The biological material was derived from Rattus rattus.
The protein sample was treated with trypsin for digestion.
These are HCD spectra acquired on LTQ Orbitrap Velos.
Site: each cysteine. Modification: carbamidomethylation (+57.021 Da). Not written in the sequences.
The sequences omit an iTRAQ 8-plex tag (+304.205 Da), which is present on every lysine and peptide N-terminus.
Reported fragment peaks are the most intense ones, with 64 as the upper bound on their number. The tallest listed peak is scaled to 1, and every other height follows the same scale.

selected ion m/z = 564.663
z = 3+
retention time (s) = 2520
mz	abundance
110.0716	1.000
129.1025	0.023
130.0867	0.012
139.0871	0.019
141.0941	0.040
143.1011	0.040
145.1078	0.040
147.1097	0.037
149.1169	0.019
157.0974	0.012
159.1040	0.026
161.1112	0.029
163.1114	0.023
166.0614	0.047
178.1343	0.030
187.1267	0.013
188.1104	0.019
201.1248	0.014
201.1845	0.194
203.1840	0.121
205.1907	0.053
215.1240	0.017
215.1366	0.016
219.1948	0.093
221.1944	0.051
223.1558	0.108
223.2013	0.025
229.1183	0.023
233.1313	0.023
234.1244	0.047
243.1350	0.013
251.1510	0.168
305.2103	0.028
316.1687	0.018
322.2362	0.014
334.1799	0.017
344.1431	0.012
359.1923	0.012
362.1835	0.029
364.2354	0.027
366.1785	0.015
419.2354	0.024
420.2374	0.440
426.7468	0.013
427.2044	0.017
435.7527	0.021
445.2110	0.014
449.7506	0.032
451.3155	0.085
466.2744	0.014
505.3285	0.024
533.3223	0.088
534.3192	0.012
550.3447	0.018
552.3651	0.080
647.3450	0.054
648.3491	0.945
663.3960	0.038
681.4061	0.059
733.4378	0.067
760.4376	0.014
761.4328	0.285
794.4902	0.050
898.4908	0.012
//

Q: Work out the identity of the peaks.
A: 110.07 = Imm-H | 201.12 = internal-ID-28 | 215.14 = internal-LE-28 | 223.16 = internal-LH-28 | 229.12 = internal-ID | 243.14 = internal-LE | 251.15 = internal-LH | 305.21 = cleaved tag | 364.24 = internal-LHL | 366.18 = internal-DLH | 420.24 = b1 | 449.75 = b5^2 | 451.32 = y1 | 466.27 = y5^2 | 505.33 = a2 | 533.32 = b2 | 534.32 = b2 isotope | 552.37 = y2 | 648.35 = b3 | 663.40 = y3-18 | 681.41 = y3 | 733.44 = a4 | 761.43 = b4 | 794.49 = y4 | 898.49 = b5

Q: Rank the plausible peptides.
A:
1. DIDLHLETK: 0.99

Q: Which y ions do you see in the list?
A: y1, y2, y3, y4 and y5.

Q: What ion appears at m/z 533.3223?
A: The m/z 533.3223 peak is b2, meaning the first 2 residues (DI), charge 1+.

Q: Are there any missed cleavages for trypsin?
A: There are none.

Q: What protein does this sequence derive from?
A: Transmembrane protein 161B (Tmem161b, A0A8I5Y238, Rattus norvegicus), residues 80 to 88; it is shared, with other genes numbering 1.